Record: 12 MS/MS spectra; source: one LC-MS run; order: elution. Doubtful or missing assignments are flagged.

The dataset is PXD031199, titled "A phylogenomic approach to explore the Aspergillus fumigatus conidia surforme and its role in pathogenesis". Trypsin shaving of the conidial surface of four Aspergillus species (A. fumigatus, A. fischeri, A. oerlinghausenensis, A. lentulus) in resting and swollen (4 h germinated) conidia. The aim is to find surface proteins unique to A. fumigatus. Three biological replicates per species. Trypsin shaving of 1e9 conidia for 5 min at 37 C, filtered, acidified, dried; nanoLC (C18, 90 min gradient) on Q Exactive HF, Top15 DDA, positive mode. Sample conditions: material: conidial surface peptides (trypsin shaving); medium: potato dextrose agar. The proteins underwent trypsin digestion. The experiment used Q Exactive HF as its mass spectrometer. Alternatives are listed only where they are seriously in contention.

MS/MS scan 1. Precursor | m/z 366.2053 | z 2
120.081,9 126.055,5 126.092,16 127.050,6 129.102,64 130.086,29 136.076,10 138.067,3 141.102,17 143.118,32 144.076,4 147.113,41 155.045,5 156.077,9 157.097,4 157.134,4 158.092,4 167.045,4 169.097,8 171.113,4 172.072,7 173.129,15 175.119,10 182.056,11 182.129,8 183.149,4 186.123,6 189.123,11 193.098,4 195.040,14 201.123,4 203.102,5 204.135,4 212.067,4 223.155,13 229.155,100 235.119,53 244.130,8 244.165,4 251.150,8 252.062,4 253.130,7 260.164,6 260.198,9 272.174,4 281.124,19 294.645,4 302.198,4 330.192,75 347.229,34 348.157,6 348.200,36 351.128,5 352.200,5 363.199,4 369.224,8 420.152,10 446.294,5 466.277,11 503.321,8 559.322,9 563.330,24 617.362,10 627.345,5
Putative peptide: NGGGVSIK
Confidence: confident
Lower-ranked matches: none close
Matched peaks:
| m/z | ion |
|---|---|
| 147.113 | y1 +K |
| 260.198 | y2 +I |
| 347.229 | y3 +S |
| 446.294 | y4 +V |
| 503.321 | y5 +G |
| 617.362 | y7 +GG |
| 172.072 | b2 +NG |
| 129.102 | y1-H2O |
| 130.086 | y1-NH3 |
| 155.045 | b2-NH3 |
| 212.067 | b3-NH3 |
| 144.076 | a2 |

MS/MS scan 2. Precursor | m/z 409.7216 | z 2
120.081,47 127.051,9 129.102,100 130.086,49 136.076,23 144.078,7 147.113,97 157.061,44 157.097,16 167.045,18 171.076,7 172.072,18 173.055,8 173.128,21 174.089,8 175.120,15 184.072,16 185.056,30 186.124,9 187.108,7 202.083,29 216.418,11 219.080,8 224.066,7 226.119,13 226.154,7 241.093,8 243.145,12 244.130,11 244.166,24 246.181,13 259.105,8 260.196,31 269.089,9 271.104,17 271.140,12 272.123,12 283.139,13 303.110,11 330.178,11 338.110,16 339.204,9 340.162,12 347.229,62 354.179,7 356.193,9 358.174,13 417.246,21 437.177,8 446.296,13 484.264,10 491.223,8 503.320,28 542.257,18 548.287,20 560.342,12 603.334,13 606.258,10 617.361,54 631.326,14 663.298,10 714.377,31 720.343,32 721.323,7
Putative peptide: SNGGGVSIK
Confidence: confident
Lower-ranked matches: none close
Matched peaks:
| m/z | ion |
|---|---|
| 147.113 | y1 +K |
| 260.196 | y2 +I |
| 347.229 | y3 +S |
| 446.296 | y4 +V |
| 503.320 | y5 +G |
| 560.342 | y6 +G |
| 617.361 | y7 +G |
| 202.083 | b2 +SN |
| 259.105 | b3 +G |
| 129.102 | y1-H2O |
| 130.086 | y1-NH3 |
| 714.377 | y8-NH3 |
| 184.072 | b2-H2O |
| 185.056 | b2-NH3 |
| 241.093 | b3-H2O |
| 174.089 | a2 |
| 172.072 | int. GGG |
| 226.119 | int. GVS-H2O |
| 244.130 | int. GVS |
| 271.140 | int. GGGV |

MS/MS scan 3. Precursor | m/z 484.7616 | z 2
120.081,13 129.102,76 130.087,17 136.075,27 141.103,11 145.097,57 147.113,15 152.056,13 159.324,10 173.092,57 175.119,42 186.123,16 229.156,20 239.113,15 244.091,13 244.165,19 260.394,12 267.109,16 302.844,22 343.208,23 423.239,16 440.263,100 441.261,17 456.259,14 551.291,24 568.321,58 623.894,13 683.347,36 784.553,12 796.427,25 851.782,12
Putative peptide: TAIDQPPAR
Confidence: confident
Lower-ranked matches: none close
Matched peaks:
| m/z | ion |
|---|---|
| 175.119 | y1 +R |
| 343.208 | y3 +PA |
| 440.263 | y4 +P |
| 568.321 | y5 +Q |
| 683.347 | y6 +D |
| 796.427 | y7 +I |
| 173.092 | b2 +TA |
| 423.239 | y4-NH3 |
| 551.291 | y5-NH3 |
| 145.097 | a2 |
| 244.091 | int. DQ |

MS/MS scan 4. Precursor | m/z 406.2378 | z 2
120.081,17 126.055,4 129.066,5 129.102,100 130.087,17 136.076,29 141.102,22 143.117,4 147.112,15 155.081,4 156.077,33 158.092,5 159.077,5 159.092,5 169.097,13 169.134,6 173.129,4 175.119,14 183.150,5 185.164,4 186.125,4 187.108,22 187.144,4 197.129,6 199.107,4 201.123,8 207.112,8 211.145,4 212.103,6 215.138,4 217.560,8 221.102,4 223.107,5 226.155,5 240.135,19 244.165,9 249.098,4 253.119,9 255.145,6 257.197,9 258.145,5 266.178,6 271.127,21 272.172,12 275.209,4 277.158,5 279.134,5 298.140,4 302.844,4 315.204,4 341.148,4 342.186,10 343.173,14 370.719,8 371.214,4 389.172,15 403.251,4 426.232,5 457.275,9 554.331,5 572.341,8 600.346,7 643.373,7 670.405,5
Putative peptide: KEPAAKPA
Confidence: fairly confident
Lower-ranked matches: none close
Matched peaks:
| m/z | ion |
|---|---|
| 187.108 | y2 +PA |
| 315.204 | y3 +K |
| 457.275 | y5 +AA |
| 554.331 | y6 +P |
| 342.186 | y7^2+ +E |
| 258.145 | b2 +KE |
| 426.232 | b4 +PA |
| 169.097 | y2-H2O |
| 240.135 | b2-H2O |

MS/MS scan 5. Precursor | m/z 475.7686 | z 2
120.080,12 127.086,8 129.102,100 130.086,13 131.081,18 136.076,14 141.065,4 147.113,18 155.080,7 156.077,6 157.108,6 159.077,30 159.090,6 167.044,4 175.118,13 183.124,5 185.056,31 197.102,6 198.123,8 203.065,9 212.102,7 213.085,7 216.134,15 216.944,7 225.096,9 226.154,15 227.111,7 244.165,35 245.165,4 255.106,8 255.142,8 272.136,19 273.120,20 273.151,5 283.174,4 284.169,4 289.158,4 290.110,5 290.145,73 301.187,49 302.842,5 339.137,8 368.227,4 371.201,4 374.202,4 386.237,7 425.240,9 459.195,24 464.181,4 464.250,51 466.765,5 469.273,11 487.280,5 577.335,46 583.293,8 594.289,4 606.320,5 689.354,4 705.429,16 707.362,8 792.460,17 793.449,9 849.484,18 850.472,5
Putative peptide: SASKPAPPPV
Confidence: tentative
Lower-ranked matches: none close
Matched peaks:
| m/z | ion |
|---|---|
| 577.335 | y6 |
| 705.429 | y7 +K |
| 792.460 | y8 +S |
| 159.077 | b2 +SA |
| 374.202 | b4 +SK |
| 141.065 | b2-H2O |
| 131.081 | a2 |
| 466.765 | p-H2O^2+ |

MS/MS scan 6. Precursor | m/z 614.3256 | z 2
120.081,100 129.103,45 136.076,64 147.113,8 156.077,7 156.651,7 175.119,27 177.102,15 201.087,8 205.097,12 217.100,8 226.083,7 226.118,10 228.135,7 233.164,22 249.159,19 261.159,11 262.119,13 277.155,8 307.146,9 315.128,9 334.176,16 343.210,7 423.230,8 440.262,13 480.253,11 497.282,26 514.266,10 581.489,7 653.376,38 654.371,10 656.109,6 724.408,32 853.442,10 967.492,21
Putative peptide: LFNEAGVGPPAR
Confidence: confident
Lower-ranked matches: none close
Matched peaks:
| m/z | ion |
|---|---|
| 175.119 | y1 +R |
| 343.210 | y3 +PA |
| 440.262 | y4 +P |
| 497.282 | y5 +G |
| 653.376 | y7 +GV |
| 724.408 | y8 +A |
| 853.442 | y9 +E |
| 967.492 | y10 +N |
| 261.159 | b2 +LF |
| 423.230 | y4-NH3 |
| 480.253 | y5-NH3 |
| 233.164 | a2 |
| 201.087 | int. EA |
| 228.135 | int. AGV |
| 262.119 | int. FN |
| 315.128 | int. NEA |
| 120.081 | F immonium |

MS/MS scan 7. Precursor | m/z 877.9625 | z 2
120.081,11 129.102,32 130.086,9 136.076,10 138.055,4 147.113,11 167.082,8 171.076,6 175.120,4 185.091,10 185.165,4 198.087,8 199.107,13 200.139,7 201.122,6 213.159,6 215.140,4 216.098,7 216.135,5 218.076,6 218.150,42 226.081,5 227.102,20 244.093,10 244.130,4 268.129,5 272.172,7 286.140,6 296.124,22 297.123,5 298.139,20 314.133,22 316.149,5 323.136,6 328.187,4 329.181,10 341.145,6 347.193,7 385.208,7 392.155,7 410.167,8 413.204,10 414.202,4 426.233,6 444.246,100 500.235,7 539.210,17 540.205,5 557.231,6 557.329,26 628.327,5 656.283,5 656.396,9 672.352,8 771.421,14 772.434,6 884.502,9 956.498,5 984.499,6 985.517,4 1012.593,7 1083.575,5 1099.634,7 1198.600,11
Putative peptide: [+27.9949]-NTPSEVSKIVDIPEAK
Confidence: fairly confident
Lower-ranked matches: none close
Matched peaks:
| m/z | ion |
|---|---|
| 147.113 | y1 +K |
| 218.150 | y2 +A |
| 347.193 | y3 +E |
| 444.246 | y4 +P |
| 557.329 | y5 +I |
| 672.352 | y6 +D |
| 771.421 | y7 +V |
| 884.502 | y8 +I |
| 1012.593 | y9 +K |
| 1099.634 | y10 +S |
| 244.093 | b2 +[+27.9949]-NT |
| 341.145 | b3 +P |
| 557.231 | b5 +SE |
| 656.283 | b6 +V |
| 984.499 | b9 +SKI |
| 1083.575 | b10 +V |
| 1198.600 | b11 +D |
| 129.102 | y1-H2O |
| 130.086 | y1-NH3 |
| 200.139 | y2-H2O |
| 201.122 | y2-NH3 |
| 329.181 | y3-H2O |
| 426.233 | y4-H2O |
| 226.081 | b2-H2O |
| 323.136 | b3-H2O |
| 410.167 | b4-H2O |
| 539.210 | b5-H2O |
| 216.098 | a2 |
| 956.498 | a9 |
| 167.082 | int. PS-H2O |
| 185.091 | int. PS |
| 185.165 | int. IV-CO |
| 199.107 | int. TP |
| 213.159 | int. IV |
| 216.135 | int. SK |
| 227.102 | int. PE |
| 268.129 | int. TPS-H2O |
| 286.140 | int. TPS |
| 296.124 | int. PSE-H2O |
| 298.139 | int. PEA |
| 314.133 | int. PSE |
| 316.149 | int. SEV |
| 328.187 | int. IVD |
| 413.204 | int. PSEV |
| 500.235 | int. PSEVS |
| 628.327 | int. PSEVSK |

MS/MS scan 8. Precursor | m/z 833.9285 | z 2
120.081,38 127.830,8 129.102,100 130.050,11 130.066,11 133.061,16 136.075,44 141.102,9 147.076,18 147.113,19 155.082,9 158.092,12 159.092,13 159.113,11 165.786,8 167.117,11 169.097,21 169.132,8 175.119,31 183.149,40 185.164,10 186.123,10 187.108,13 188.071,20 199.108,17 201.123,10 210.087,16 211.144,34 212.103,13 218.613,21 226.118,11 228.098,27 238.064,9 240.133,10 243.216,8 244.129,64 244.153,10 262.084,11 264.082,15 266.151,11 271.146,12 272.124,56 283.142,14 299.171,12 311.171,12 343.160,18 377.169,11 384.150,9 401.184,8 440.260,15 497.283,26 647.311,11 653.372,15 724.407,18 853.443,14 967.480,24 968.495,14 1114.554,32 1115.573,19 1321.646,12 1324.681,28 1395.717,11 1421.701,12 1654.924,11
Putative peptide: [+27.9949]-DKAPLFNEAGVGPPAR
Confidence: fairly confident
Lower-ranked matches: none close
Matched peaks:
| m/z | ion |
|---|---|
| 175.119 | y1 +R |
| 440.260 | y4 +PPA |
| 497.283 | y5 +G |
| 653.372 | y7 +GV |
| 724.407 | y8 +A |
| 853.443 | y9 +E |
| 967.480 | y10 +N |
| 1114.554 | y11 +F |
| 1324.681 | y13 +PL |
| 1395.717 | y14 +A |
| 272.124 | b2 +[+27.9949]-DK |
| 343.160 | b3 +A |
| 1421.701 | b14 |
| 158.092 | y1-NH3 |
| 244.129 | a2 |
| 266.151 | int. PPA |
| 311.171 | int. GVGP |
| 120.081 | F immonium |

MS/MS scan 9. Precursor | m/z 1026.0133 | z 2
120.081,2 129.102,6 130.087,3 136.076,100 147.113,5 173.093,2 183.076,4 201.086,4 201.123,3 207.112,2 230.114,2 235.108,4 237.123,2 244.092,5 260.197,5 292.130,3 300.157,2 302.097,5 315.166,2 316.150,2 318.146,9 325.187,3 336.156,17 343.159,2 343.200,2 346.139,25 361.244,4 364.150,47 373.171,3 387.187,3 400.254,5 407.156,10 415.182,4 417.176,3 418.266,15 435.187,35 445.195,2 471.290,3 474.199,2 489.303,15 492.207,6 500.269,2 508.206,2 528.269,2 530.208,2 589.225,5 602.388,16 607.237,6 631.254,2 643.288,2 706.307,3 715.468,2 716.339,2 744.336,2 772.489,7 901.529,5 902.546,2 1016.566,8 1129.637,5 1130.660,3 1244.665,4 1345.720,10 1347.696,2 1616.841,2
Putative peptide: [+27.9949]-ATYAGDVTDIDEGILAGTLK
Confidence: fairly confident
Lower-ranked matches: none close
Matched peaks:
| m/z | ion |
|---|---|
| 147.113 | y1 +K |
| 260.197 | y2 +L |
| 361.244 | y3 +T |
| 418.266 | y4 +G |
| 489.303 | y5 +A |
| 602.388 | y6 +L |
| 715.468 | y7 +I |
| 772.489 | y8 +G |
| 901.529 | y9 +E |
| 1016.566 | y10 +D |
| 1129.637 | y11 +I |
| 1244.665 | y12 +D |
| 1345.720 | y13 +T |
| 1616.841 | y16 +GDV |
| 201.086 | b2 +[+27.9949]-AT |
| 364.150 | b3 +Y |
| 435.187 | b4 +A |
| 492.207 | b5 +G |
| 607.237 | b6 +D |
| 706.307 | b7 +V |
| 129.102 | y1-H2O |
| 130.087 | y1-NH3 |
| 400.254 | y4-H2O |
| 471.290 | y5-H2O |
| 500.269 | y10-NH3^2+ |
| 183.076 | b2-H2O |
| 346.139 | b3-H2O |
| 417.176 | b4-H2O |
| 474.199 | b5-H2O |
| 589.225 | b6-H2O |
| 173.093 | a2 |
| 336.156 | a3 |
| 201.123 | int. VT |
| 207.112 | int. YA-CO |
| 230.114 | int. AGT |
| 235.108 | int. YA |
| 244.092 | int. AGD |
| 292.130 | int. YAG |
| 300.157 | int. EGI |
| 302.097 | int. DEG |
| 316.150 | int. DVT |
| 343.159 | int. AGDV |
| 343.200 | int. LAGT |
| 373.171 | int. GDVT |
| 407.156 | int. YAGD |
| 415.182 | int. IDEG |
| 445.195 | int. TDID |
| 136.076 | Y immonium |

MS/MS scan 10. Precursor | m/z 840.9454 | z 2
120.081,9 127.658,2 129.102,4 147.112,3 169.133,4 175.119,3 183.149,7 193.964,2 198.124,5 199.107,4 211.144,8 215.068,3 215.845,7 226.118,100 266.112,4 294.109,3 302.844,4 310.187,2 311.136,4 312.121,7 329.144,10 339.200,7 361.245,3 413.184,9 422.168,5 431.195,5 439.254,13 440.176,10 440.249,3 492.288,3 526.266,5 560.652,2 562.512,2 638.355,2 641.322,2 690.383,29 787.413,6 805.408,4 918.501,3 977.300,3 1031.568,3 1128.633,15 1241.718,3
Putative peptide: [+27.9949]-GEPQLPLLDPTMTIK
Confidence: fairly confident
Lower-ranked matches: none close
Matched peaks:
| m/z | ion |
|---|---|
| 147.112 | y1 +K |
| 361.245 | y3 +TI |
| 492.288 | y4 +M |
| 690.383 | y6 +PT |
| 805.408 | y7 +D |
| 918.501 | y8 +L |
| 1031.568 | y9 +L |
| 1128.633 | y10 +P |
| 1241.718 | y11 +L |
| 215.068 | b2 +[+27.9949]-GE |
| 312.121 | b3 +P |
| 440.176 | b4 +Q |
| 129.102 | y1-H2O |
| 787.413 | y7-H2O |
| 294.109 | b3-H2O |
| 422.168 | b4-H2O |
| 339.200 | int. PQL |
| 431.195 | int. PTMT |
| 439.254 | int. PLLD |

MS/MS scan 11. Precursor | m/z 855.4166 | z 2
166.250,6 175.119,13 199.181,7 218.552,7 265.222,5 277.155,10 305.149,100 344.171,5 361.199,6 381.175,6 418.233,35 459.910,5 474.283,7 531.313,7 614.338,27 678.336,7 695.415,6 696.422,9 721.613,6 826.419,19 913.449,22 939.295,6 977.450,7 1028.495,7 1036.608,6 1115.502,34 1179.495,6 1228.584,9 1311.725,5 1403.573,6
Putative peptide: [+27.9949]-YLLISDSPDGM[+15.9949]IWR
Confidence: fairly confident
Lower-ranked matches: none close
Matched peaks:
| m/z | ion |
|---|---|
| 175.119 | y1 +R |
| 361.199 | y2 +W |
| 474.283 | y3 +I |
| 678.336 | y5 +GM[+15.9949] |
| 977.450 | y8 +SPD |
| 1179.495 | y10 +SD |
| 305.149 | b2 +[+27.9949]-YL |
| 418.233 | b3 +L |
| 531.313 | b4 +I |
| 344.171 | y2-NH3 |
| 614.338 | y5-CH4SO |
| 826.419 | y7-CH4SO |
| 913.449 | y8-CH4SO |
| 277.155 | a2 |

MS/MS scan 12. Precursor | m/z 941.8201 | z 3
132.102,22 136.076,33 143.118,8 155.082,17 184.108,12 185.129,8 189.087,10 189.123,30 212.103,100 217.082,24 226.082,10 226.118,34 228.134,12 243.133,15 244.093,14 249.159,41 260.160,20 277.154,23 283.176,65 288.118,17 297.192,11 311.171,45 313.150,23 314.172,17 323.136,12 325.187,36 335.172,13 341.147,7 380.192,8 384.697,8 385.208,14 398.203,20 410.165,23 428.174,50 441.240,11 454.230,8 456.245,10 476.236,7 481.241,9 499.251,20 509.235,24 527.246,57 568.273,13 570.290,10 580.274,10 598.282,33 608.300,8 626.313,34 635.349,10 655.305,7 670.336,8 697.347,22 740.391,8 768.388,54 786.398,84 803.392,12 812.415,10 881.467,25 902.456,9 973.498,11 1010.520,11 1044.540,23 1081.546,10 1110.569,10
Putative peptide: YLPQSDVVAAIEALNEPNIPGGVSEAGL
Confidence: fairly confident
Lower-ranked matches: none close
Matched peaks:
| m/z | ion |
|---|---|
| 132.102 | y1 +L |
| 189.123 | y2 +G |
| 260.160 | y3 +A |
| 476.236 | y5 +SE |
| 786.398 | y9 |
| 1110.569 | y12 +PNI |
| 277.154 | b2 +YL |
| 803.392 | b7 |
| 902.456 | b8 +V |
| 973.498 | b9 +A |
| 1044.540 | b10 +A |
| 768.388 | y9-H2O |
| 881.467 | y10-H2O |
| 249.159 | a2 |
| 212.103 | int. PGG |
| 288.118 | int. SEA |
| 311.171 | int. PGGV |
| 313.150 | int. PQS |
| 314.172 | int. DVV |
| 323.136 | int. NEP-H2O |
| 325.187 | int. PNI |
| 341.147 | int. NEP |
| 385.208 | int. DVVA |
| 398.203 | int. PGGVS |
| 428.174 | int. PQSD |
| 454.230 | int. LNEP |
| 527.246 | int. PQSDV |
| 626.313 | int. PQSDVV |
| 136.076 | Y immonium |